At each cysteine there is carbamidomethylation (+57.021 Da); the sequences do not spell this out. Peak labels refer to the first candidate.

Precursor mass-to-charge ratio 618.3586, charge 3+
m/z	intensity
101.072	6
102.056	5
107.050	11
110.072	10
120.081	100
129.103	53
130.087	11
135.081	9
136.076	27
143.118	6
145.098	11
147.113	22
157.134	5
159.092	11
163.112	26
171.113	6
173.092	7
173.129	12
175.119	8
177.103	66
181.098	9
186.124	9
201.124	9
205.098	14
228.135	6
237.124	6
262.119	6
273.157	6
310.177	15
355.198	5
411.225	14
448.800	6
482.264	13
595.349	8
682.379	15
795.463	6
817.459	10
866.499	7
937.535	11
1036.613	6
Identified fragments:
- Imm-F, 120.08
- a2, 177.10
- y1-H2O, 129.10
- Imm-Y, 136.08
- y1, 147.11
- y2, 310.18
- y6, 682.38
- y3, 411.23
- b2, 205.10
- y4, 482.26
- internal-LS-CO, 173.13
- internal-AT-CO, 145.10
- y1-NH3, 130.09
- y9, 937.54
- b9, 817.46
- internal-LS, 201.12
- internal-GK, 186.12
- y5, 595.35
- internal-AT, 173.09
- y8, 866.50
- internal-GL, 171.11
- y7, 795.46
- internal-GL-CO, 143.12
- internal-SGK, 273.16
- internal-GGL, 228.14
- b3, 262.12
- y10, 1036.61
Peptide call: GFGGLSGKIVAALSIATYK (prob. 99%)
Calculated mass: 1852.0458 Da
Precursor error: +4.4 ppm
Intensity explained: 80%
Backbone bonds with an ion: 12 of 18
Species: Equus caballus
Measured neutral mass: 1852.054 Da
Order not fixed by the main ion series: G1-F2, G4-I9

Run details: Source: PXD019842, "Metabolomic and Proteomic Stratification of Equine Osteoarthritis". The biological material was derived from Equus caballus. Recorded for this sample: material: synovial fluid; extract: native (no depletion). The proteins had been digested by trypsin. Measured on Q Exactive.